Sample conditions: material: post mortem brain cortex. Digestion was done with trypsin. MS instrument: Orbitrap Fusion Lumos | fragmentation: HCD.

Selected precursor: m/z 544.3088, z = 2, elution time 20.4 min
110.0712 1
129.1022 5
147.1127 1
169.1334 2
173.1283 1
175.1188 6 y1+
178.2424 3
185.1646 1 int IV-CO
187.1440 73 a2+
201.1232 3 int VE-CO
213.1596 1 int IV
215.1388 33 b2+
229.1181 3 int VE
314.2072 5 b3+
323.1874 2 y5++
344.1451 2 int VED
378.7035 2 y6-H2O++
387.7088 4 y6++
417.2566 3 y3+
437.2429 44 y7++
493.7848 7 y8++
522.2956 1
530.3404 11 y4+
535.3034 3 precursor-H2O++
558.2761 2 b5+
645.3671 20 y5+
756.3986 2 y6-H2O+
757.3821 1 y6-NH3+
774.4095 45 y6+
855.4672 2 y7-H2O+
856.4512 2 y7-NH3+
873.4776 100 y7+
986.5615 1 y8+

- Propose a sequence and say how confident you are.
  TIVEDINKR
Reliability: firm, 99%

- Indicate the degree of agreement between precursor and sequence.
  The m/z should be 544.3089 in theory, so the error is -0.3 ppm.